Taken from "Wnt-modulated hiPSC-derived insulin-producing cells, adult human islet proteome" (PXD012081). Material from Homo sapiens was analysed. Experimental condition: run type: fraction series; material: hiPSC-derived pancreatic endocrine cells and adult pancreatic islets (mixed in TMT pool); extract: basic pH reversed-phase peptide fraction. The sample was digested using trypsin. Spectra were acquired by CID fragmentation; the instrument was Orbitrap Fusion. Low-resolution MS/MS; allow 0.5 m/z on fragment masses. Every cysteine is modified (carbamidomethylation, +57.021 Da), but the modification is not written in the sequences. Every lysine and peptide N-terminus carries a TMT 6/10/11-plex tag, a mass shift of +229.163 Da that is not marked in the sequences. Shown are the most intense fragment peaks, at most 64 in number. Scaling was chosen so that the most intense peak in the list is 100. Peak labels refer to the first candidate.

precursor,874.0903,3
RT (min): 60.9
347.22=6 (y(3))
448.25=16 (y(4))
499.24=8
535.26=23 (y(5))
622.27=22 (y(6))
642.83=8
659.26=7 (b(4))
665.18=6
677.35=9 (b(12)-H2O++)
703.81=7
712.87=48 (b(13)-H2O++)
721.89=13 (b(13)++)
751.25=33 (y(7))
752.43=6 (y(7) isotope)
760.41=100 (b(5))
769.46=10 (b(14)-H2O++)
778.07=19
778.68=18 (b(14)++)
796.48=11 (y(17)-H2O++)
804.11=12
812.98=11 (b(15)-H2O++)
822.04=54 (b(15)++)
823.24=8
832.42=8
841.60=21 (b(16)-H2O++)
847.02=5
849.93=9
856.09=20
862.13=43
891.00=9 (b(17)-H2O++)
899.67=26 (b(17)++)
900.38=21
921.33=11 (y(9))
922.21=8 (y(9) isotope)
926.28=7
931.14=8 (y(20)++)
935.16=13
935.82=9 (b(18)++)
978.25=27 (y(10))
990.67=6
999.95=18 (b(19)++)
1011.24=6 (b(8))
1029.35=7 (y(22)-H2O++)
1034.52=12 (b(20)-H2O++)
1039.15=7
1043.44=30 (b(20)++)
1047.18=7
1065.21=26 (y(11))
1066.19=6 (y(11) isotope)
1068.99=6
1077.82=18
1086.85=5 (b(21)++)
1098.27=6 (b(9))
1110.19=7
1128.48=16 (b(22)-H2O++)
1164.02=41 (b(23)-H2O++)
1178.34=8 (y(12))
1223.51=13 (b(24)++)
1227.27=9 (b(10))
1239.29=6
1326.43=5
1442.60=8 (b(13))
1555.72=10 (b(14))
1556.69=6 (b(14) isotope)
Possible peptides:
1. ADENTPPGSEGSAISGVAESSTATR [very high]
Molecular formula: C103[13C]4H175N30[15N]O45
Theoretical neutral mass: 2619.2463 Da
Intensity explained: 74%
Cleavages seen: 16 of 24
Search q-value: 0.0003
Organism: Homo sapiens
Neutral mass: 2619.249 Da
Order not fixed by the main ion series: A1-N4, P6-G8, G11-A13, A23-T24